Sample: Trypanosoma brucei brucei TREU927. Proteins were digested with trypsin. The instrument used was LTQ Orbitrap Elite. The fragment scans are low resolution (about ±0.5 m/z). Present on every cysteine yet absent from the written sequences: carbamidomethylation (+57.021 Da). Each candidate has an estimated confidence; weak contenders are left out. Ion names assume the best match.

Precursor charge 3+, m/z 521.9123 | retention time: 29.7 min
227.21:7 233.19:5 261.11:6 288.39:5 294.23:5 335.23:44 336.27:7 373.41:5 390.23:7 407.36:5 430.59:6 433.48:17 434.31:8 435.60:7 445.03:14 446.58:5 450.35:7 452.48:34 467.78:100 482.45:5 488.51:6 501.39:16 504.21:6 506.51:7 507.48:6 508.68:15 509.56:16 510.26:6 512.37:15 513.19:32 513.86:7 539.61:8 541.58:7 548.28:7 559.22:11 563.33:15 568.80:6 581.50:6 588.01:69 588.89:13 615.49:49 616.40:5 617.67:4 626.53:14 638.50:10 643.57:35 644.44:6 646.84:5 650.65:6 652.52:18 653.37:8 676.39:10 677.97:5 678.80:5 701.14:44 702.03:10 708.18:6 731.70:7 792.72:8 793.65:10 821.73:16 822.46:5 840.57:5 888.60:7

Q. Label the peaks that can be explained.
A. 335.23 (y2 +CR) | 450.35 (y3 +D) | 563.33 (y4 +I) | 676.39 (y5 +I) | 407.36 (y6²⁺ +H) | 539.61 (y8²⁺ +YT) | 588.01 (y9²⁺ +P) | 652.52 (y10²⁺ +E) | 701.14 (y11²⁺ +P) | 467.78 (y11³⁺) | 261.11 (b2 +YP) | 390.23 (b3 +E) | 445.03 (b7²⁺) | 501.39 (b8²⁺ +I) | 615.49 (b10²⁺ +ID) | 643.57 (y10-H2O²⁺) | 233.19 (a2)

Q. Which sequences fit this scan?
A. YPEPYTHIIDCR
Estimated confidence: 99%

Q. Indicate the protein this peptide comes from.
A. Rhodanese domain-containing protein (Tb06.30P15.560, Q586G5), residues 76 to 87.